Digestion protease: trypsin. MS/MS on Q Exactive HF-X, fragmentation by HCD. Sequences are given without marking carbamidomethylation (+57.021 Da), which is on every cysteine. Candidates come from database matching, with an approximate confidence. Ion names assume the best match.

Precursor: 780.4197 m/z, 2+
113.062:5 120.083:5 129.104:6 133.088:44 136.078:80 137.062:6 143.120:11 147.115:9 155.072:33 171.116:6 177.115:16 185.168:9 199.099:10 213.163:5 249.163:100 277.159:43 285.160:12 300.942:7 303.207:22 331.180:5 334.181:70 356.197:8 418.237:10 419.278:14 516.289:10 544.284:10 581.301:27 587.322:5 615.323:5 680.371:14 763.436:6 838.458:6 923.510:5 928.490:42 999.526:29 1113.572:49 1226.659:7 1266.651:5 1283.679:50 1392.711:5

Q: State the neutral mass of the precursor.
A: M = (m/z − 1.00728) × 2 = 1558.825 Da.

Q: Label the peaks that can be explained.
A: 147.115 (y1 +K), 303.207 (y3 +GV), 418.237 (y4 +D), 581.301 (y5 +Y), 680.371 (y6 +V), 928.490 (y8 +FT), 999.526 (y9 +A), 1113.572 (y10 +N), 1226.659 (y11 +L), 1283.679 (y12 +G), 277.159 (b2 +YL), 334.181 (b3 +G), 129.104 (y1-H2O), 1266.651 (y12-NH3), 544.284 (b5-NH3), 615.323 (b6-NH3), 249.163 (a2), 143.120 (int LG-CO), 171.116 (int LG), 285.160 (int GLN), 356.197 (int GLNA), 120.083 (F immonium), 136.078 (Y immonium)

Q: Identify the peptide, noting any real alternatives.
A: YLGLNAFTVYDGVK
Estimated confidence: 99%

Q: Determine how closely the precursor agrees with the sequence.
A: Calculated m/z: 780.4088; error: +13.9 ppm.